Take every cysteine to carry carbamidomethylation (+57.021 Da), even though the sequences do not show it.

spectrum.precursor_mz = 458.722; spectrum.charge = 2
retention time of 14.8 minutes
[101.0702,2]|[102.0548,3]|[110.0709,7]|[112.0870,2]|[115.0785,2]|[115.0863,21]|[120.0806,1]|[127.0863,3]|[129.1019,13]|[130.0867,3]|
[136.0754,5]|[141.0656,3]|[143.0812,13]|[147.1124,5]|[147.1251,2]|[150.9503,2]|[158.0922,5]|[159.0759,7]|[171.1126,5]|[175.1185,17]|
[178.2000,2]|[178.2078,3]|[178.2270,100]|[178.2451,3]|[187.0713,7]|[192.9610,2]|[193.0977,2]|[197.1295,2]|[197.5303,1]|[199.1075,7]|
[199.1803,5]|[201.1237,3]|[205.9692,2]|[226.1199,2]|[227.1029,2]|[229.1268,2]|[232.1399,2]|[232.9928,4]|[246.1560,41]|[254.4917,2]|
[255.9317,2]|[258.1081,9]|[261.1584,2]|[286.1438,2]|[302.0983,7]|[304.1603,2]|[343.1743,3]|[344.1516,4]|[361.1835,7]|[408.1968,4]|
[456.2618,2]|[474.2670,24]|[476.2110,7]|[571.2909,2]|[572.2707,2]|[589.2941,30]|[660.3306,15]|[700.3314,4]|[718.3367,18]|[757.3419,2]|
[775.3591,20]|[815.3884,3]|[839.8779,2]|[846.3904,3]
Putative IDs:
1. TPEDGIER [0.98]
Elemental formula: C37H61N11O16; Theoretical neutral mass: 915.4298 Da; Intensity explained: 28%; Bond coverage: 6 of 7; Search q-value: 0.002; Residues whose order the peaks leave open: G5-I6
Labelled peaks: 102.0548 E immonium, 112.0870 R-NH3 immonium, 158.0922 y1-NH3, 171.1126 a2, 175.1185 y1, 199.1075 b2, 229.1268 y4-NH3++, 286.1438 y5-H2O++, 302.0983 EDG internal, 304.1603 y2, 408.1968 y7++, 474.2670 y4, 572.2707 y5-NH3, 589.2941 y5, 700.3314 y6-H2O, 718.3367 y6, 815.3884 y7
Probably mixed in: AADADLDAR (2+), giving 143.0812 b2, 246.1560 y2, 258.1081 b3, 361.1835 y3, 660.3306 y6, 775.3591 y7, 846.3904 y8

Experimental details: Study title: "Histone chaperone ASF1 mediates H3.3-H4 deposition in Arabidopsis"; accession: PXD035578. Organism(s): Arabidopsis thaliana. Sample conditions: strain: Col-0; method: IP-MS, 140 min gradient, Orbitrap. Peptides were generated by digestion with trypsin. The technique used to fragment the peptides was HCD.